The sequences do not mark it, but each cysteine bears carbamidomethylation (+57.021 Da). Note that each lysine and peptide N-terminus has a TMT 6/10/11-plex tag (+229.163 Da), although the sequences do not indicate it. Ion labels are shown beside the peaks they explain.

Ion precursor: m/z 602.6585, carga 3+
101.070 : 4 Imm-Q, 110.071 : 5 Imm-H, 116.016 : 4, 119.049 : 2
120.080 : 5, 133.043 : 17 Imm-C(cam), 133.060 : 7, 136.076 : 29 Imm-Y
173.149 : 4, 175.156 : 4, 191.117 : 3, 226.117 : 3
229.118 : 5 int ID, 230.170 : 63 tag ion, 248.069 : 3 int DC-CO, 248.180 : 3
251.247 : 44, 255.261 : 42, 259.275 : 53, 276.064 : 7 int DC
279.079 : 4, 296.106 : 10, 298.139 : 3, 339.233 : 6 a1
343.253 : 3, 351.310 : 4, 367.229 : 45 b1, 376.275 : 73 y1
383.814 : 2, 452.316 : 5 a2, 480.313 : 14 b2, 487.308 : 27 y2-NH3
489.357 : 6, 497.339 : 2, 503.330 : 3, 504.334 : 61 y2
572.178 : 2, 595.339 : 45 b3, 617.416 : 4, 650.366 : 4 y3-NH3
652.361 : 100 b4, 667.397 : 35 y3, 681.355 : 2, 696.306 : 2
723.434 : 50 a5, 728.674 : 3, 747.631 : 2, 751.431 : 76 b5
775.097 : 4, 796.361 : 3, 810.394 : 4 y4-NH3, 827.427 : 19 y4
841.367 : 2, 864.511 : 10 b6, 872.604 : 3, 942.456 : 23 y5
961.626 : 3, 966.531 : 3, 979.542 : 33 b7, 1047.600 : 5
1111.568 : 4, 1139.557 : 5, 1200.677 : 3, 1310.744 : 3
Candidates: {"HIDGVLDCYQK": "99%"}
PTMs: only the fixed ones; Chemical formula: C74[13C]8H130N18[15N]2O23S; Intensity explained: 74%; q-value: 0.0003; Protein match: Adenylate kinase (MGAL_10B092028, A0A8B6H7L7); Protein positions: 225-235; Observed mass: 1804.954 Da

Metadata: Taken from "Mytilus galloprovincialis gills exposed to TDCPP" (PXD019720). The biological material was derived from Mytilus galloprovincialis. Conditions of this sample: run type: fraction series; material: gills; mixed conditions: control, solvent control (acetone) and TDCPP 10 µg/L at 7 and 28 days; extract: high pH reversed-phase peptide fraction; fraction: fraction 4. enzyme=trypsin. Instrument = LTQ Orbitrap Elite.